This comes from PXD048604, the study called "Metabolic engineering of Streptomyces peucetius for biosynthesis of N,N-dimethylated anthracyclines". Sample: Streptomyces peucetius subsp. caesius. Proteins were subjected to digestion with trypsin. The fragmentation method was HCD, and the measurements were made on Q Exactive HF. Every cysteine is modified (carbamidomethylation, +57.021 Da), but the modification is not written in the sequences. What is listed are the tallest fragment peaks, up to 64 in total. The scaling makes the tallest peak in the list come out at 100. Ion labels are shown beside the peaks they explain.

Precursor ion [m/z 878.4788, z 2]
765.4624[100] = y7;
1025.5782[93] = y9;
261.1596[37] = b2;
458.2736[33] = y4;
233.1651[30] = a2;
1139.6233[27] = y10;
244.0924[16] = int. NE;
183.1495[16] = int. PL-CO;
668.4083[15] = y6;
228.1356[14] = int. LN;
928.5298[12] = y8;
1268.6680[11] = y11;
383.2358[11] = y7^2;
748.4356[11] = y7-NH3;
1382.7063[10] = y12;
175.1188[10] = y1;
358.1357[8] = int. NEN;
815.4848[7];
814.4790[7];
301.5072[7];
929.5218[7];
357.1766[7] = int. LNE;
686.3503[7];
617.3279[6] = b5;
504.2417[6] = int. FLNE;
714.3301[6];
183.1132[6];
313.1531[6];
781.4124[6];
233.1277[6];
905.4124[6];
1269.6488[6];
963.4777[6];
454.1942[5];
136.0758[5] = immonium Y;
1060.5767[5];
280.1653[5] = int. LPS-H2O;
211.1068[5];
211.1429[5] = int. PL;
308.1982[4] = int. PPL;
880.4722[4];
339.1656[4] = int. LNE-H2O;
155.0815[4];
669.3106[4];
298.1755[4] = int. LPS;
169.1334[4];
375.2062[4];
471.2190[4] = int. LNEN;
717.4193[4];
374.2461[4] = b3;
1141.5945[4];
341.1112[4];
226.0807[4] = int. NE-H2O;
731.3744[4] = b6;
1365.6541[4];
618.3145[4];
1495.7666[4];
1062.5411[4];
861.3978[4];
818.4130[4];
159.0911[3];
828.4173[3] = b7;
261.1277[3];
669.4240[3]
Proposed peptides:
1. LFLNENPYPPLPSVR (high)
Chemical formula: C83H126N20O22 | Precursor mass error: +4.3 ppm | Share of listed intensity explained: 76% | Backbone bonds with an ion: 10 of 14 | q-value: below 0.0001 | Stretches of unproven order: L1-F2, P10-L11, P12-V14